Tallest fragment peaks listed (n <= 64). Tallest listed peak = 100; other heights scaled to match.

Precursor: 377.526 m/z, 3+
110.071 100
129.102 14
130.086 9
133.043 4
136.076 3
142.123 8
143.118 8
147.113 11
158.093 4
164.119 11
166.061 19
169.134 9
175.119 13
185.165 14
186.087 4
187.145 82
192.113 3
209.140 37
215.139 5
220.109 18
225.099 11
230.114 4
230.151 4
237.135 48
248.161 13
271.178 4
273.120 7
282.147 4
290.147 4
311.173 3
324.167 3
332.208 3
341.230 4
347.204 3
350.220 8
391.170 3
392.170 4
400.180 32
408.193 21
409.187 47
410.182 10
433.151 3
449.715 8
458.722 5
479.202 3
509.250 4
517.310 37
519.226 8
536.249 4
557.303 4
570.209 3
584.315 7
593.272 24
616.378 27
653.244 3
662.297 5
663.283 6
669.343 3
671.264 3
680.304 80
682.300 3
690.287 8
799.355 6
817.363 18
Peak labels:
147.113,y1
248.161,y2
408.193,y3
536.249,y4
593.272,y5
680.304,y6
817.363,y7
409.187,y7 2+
458.722,y8 2+
215.139,b2
129.102,y1-H2O
130.086,y1-NH3
230.151,y2-H2O
391.170,y3-NH3
519.226,y4-NH3
662.297,y6-H2O
663.283,y6-NH3
799.355,y7-H2O
400.180,y7-H2O 2+
449.715,y8-H2O 2+
187.145,a2
158.093,int GQ-CO
186.087,int GQ
209.140,int VH-CO
225.099,int HS
237.135,int VH
273.120,int SGQ
324.167,int VHS
350.220,int LVH
410.182,int HSGQ
433.151,int SGQC[Carbamidomethyl]
110.071,Imm-H
133.043,Imm-C(cam)
Candidates, best first:
* TLVHSGQC[Carbamidomethyl]TK (confidence 0.99)
Modified residues: carbamidomethylation on C8 | Molecular formula: C46H79N15O16S | Matched intensity: 72% | Bond coverage: 8 of 9 | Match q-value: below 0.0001 | From protein: S-nitrosomycothiol reductase MscR (mscR, O53533) | Taxon: Mycobacterium tuberculosis | Neutral mass: 1129.556 Da

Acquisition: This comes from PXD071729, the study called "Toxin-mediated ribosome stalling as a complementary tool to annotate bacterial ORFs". The origin of the sample is Mycobacterium tuberculosis H37Rv. Proteins were cut into peptides with trypsin. MS instrument: Orbitrap Eclipse.